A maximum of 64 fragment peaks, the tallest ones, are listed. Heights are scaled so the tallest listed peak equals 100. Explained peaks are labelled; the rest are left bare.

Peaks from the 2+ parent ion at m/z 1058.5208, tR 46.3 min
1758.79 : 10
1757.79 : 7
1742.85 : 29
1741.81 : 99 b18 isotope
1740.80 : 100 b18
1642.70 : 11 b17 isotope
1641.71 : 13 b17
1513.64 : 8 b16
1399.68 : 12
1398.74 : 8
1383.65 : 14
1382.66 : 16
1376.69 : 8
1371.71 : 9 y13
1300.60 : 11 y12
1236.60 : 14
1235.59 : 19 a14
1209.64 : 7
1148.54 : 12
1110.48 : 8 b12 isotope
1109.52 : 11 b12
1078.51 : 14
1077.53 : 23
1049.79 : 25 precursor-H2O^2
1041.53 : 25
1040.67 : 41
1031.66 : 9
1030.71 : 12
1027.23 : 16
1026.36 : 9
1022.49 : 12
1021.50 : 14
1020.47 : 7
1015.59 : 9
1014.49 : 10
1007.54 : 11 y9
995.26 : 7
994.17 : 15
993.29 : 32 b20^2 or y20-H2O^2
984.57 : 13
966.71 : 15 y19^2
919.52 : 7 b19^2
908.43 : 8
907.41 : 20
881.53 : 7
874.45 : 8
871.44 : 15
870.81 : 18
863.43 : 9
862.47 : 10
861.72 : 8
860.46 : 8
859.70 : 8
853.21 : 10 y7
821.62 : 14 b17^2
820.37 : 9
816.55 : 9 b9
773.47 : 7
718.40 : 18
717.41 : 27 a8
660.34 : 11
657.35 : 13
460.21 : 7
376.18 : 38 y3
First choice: LAEGGSTEAHVGPGSYQVPFL [0.99]
Formula: C95H142N24O31 | Precursor mass error: -0.1 ppm | Cleavages seen: 9 of 20 | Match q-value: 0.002 | Order taken from the database: L1-A2, E3-E8, H10-G12, P13-G14, S15-Y16, F20-L21

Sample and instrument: Setup: Orbitrap Fusion ETD, CID. Fragment masses are of low resolution, good to about 0.5 m/z. Sample: chemically synthesised peptides.